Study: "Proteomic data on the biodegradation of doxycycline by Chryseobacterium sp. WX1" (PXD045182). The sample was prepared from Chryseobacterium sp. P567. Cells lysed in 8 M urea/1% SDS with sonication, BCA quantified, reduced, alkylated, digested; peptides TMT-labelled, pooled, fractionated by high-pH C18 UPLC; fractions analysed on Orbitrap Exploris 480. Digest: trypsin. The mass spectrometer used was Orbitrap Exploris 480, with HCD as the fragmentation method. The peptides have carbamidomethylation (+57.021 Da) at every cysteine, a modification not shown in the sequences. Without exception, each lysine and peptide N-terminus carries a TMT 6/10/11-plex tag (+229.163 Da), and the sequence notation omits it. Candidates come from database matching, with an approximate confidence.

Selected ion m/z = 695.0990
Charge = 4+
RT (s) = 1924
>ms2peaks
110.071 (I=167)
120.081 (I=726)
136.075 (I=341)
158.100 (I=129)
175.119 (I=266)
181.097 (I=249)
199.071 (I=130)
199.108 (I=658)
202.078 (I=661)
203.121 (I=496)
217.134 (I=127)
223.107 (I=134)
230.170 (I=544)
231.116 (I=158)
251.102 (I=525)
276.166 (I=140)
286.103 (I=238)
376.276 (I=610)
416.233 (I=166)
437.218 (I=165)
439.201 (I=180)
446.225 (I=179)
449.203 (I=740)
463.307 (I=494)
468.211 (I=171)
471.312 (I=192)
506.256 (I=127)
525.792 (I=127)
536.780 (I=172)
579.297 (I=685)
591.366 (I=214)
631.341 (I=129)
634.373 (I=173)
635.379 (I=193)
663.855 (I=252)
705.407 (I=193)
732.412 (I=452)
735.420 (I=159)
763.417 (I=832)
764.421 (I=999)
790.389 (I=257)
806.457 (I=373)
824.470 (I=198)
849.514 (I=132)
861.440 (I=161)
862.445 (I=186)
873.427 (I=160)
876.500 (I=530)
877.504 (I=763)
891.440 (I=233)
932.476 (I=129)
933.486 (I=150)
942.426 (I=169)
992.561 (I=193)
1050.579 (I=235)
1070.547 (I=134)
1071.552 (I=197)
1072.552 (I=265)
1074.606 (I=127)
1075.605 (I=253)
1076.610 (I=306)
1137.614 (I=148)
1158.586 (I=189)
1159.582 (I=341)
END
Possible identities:
1. GEYPNTFSSGSANVSPFTNQSK: 0.99
Modified residues: only the fixed ones | Calculated mass: 2776.3710 Da | Precursor mass error: -1.5 ppm | Intensity explained: 30% | Neutral mass: 2776.367 Da
Assigned peaks:
imm(F) 120.081
imm(Y) 136.075
whole tag 230.170
y1 376.276
b2 416.233
y2 463.307
y7²⁺ 525.792
b3 579.297
y3 591.366
y4 705.407
b5 790.389
y5 806.457
y15-H2O²⁺ 861.440
b6-H2O 873.427
b6 891.440
y7 1050.579
y8 1137.614